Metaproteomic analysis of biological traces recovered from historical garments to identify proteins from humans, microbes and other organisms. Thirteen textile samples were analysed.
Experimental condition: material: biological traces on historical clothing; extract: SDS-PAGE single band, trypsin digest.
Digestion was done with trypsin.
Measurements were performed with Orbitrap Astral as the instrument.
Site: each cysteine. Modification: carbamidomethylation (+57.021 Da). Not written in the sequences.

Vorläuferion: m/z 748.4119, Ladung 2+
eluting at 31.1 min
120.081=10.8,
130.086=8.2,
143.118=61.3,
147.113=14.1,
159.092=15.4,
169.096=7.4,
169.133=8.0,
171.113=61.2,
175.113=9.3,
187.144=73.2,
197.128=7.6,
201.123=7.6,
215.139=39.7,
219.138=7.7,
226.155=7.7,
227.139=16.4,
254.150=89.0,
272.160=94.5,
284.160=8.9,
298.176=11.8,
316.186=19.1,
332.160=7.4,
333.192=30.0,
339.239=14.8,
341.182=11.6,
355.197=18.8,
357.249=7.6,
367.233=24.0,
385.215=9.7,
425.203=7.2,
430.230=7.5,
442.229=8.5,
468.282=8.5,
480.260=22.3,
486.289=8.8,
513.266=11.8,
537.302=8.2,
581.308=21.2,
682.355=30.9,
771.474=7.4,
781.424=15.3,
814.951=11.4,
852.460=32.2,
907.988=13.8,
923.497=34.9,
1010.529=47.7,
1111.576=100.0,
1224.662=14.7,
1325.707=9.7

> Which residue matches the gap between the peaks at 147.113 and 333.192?
The residue matching the gap of 186.079 is tryptophan (W), residue mass 186.079.

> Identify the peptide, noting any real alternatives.
GITITSAAVTTFWK (prob. 99%)

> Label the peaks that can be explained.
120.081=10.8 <imm F>,
130.086=8.2 <y1-NH3>,
143.118=61.3 <a2>,
147.113=14.1 <y1>,
159.092=15.4 <imm W>,
169.096=7.4 <unknown>,
169.133=8.0 <unknown>,
171.113=61.2 <b2>,
175.113=9.3 <unknown>,
187.144=73.2 <int. IT-CO>,
197.128=7.6 <int. IT-H2O>,
201.123=7.6 <int. VT>,
215.139=39.7 <int. IT>,
219.138=7.7 <unknown>,
226.155=7.7 <unknown>,
227.139=16.4 <unknown>,
254.150=89.0 <b3-H2O>,
272.160=94.5 <b3>,
284.160=8.9 <unknown>,
298.176=11.8 <int. TIT-H2O>,
316.186=19.1 <int. TIT>,
332.160=7.4 <unknown>,
333.192=30.0 <y2>,
339.239=14.8 <unknown>,
341.182=11.6 <unknown>,
355.197=18.8 <unknown>,
357.249=7.6 <unknown>,
367.233=24.0 <b4-H2O>,
385.215=9.7 <unknown>,
425.203=7.2 <unknown>,
430.230=7.5 <unknown>,
442.229=8.5 <unknown>,
468.282=8.5 <b5-H2O>,
480.260=22.3 <y3>,
486.289=8.8 <b5>,
513.266=11.8 <unknown>,
537.302=8.2 <unknown>,
581.308=21.2 <y4>,
682.355=30.9 <y5>,
771.474=7.4 <unknown>,
781.424=15.3 <y6>,
814.951=11.4 <unknown>,
852.460=32.2 <y7>,
907.988=13.8 <unknown>,
923.497=34.9 <y8>,
1010.529=47.7 <y9>,
1111.576=100.0 <y10>,
1224.662=14.7 <y11>,
1325.707=9.7 <y12>

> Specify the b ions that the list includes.
b2, b3 and b5.

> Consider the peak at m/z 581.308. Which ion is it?
The ion observed at m/z 581.308 is y4. It represents the last 4 residues (TFWK), charge 1+.

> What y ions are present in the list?
y1, y2, y3, y4, y5, y6, y7, y8, y9, y10, y11 and y12.

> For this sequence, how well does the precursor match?
Calc. m/z 748.4114, error +0.7 ppm.